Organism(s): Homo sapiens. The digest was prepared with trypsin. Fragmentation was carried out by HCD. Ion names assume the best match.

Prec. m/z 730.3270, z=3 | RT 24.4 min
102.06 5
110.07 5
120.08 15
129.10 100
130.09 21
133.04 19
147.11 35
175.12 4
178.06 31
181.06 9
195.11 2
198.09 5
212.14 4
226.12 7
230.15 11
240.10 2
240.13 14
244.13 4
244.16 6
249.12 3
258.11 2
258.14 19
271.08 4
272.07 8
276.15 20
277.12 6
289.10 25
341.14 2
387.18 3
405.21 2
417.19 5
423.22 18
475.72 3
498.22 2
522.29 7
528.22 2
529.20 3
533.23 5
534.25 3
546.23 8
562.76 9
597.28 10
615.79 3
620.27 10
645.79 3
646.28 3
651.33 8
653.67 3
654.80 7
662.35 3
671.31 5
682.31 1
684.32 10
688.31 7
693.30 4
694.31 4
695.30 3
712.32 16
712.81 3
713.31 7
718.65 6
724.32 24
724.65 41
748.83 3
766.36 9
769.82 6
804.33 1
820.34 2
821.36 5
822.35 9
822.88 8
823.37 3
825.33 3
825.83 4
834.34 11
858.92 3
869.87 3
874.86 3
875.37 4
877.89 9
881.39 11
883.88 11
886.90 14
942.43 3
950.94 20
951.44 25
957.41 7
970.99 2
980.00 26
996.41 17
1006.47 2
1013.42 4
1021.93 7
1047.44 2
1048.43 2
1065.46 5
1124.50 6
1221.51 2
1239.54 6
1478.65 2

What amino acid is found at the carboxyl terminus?
Lysine (K).

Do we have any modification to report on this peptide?
Yes. Modification entry: carbamidomethylation on C1.

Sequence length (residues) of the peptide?
17 residues long.

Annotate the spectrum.
147.11	y1
276.15	y2
423.22	y3
522.29	y4
651.33	y5
766.36	y6
881.39	y7
996.41	y8
1124.50	y9
562.76	y9++
1239.54	y10
620.27	y10++
684.32	y11++
748.83	y12++
886.90	y14++
950.94	y15++
289.10	b2
417.19	b3
546.23	b4
693.30	b5
822.35	b6
475.72	b7++
1065.46	b8
533.23	b8++
597.28	b9++
654.80	b10++
769.82	b12++
834.34	b13++
883.88	b14++
957.41	b15++
1021.93	b16++
129.10	y1-H2O
130.09	y1-NH3
258.14	y2-H2O
405.21	y3-H2O
877.89	y14-H2O++
942.43	y15-NH3++
271.08	b2-H2O
272.07	b2-NH3
528.22	b4-H2O
529.20	b4-NH3
804.33	b6-H2O
1047.44	b8-H2O
1048.43	b8-NH3
645.79	b10-H2O++
646.28	b10-NH3++
825.33	b13-H2O++
825.83	b13-NH3++
874.86	b14-H2O++
875.37	b14-NH3++
1013.42	b16-NH3++
133.04	a1
724.32	precursor-H2O+++
724.65	precursor-NH3+++
244.13	internal KD
249.12	internal EF-CO
277.12	internal EF
534.25	internal KEFE
102.06	imm E
120.08	imm F
951.44	y15++ 13C

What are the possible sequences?
C(cam)QKEFEKDKDDDEVFEK (confidence 99%)